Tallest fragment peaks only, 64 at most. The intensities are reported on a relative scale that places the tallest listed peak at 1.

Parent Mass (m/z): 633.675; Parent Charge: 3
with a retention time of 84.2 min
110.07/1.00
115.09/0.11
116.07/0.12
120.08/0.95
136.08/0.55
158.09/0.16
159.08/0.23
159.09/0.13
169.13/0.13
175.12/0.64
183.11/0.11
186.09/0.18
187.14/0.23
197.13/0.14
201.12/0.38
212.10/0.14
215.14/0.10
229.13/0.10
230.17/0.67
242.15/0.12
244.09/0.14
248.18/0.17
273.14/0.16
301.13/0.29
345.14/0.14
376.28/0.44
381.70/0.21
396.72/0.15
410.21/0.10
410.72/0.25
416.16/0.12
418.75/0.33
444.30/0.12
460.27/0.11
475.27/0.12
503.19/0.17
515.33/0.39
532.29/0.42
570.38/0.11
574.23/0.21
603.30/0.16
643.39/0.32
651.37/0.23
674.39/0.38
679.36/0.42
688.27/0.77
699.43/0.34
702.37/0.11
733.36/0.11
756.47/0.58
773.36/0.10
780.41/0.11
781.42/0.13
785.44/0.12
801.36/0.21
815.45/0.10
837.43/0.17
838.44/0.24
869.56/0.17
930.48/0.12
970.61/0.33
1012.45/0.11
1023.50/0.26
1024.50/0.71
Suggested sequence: HYDSANIQTILQGVLAR, probability 99%
Mods: none
Molecular formula: C83H135N25O26
Calculated monoisotopic mass: 1898.0010 Da
Intensity explained: 38%
From protein: Karst, isoform E (kst, A8JNJ6)
Position in protein: 2258-2274
Neutral mass: 1898.003 Da
Stretches of unproven order: H1-Y2, G13-A16
Peak assignments: {"H immonium": 110.07, "Y immonium": 136.08, "y1-17": 158.09, "y1": 175.12, "y2-17": 229.13, "a2": 273.14, "b2": 301.13, "b3": 416.16, "b4": 503.19, "y5": 515.33, "b5": 574.23, "y6": 643.39, "b6": 688.27, "y7": 756.47, "a7": 773.36, "b7": 801.36, "y8": 869.56, "y9": 970.61, "b9-18": 1012.45}

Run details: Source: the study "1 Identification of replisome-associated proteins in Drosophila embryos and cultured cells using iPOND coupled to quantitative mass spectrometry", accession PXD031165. In terms of species, the sample is from Drosophila melanogaster. Recorded for this sample: extract: iPOND streptavidin pull-down of EdU-labelled nascent chromatin; multiplexed conditions: EdU pulse and thymidine chase replicates. The sample was digested using trypsin. Acquired with HCD fragmentation.